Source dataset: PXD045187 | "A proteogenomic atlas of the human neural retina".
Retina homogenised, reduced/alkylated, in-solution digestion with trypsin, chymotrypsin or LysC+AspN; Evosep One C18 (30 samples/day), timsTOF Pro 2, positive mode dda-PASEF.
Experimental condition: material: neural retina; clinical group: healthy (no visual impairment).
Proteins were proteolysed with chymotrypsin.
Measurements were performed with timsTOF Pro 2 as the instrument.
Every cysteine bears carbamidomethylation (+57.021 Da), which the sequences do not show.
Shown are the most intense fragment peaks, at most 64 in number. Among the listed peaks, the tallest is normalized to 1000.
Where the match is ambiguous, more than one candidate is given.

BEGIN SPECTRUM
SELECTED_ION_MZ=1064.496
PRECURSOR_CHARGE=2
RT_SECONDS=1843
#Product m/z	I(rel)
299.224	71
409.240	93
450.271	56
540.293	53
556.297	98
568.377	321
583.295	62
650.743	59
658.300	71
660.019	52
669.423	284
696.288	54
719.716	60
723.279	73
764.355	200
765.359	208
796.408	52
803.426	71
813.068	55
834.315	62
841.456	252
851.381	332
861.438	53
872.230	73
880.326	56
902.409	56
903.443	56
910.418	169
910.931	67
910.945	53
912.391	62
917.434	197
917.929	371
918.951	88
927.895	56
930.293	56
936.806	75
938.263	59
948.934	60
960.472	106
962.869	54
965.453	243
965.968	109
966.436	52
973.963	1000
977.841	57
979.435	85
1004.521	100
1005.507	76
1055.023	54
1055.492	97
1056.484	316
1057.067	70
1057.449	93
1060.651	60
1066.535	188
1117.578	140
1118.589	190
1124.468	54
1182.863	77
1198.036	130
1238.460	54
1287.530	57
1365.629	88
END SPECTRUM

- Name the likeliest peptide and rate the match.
  GLQRITGDYLCSPEENIY (99%)

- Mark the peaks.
  764.36 (y6) | 851.38 (y7) | 1124.47 (y9) | 1287.53 (y10) | 979.44 (y16²⁺) | 568.38 (b5) | 669.42 (b6) | 841.46 (b8) | 1004.52 (b9) | 1117.58 (b10) | 917.43 (b16²⁺) | 973.96 (b17²⁺) | 965.45 (b17-NH3²⁺) | 1055.49 (precursor-H2O²⁺) | 917.93 (b16²⁺+i) | 965.97 (b17-NH3²⁺+i) | 1118.59 (b10+i)

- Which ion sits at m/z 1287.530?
  The peak at m/z 1287.530 comes from y10, that is, the last 10 residues (YLCSPEENIY), charge 1+.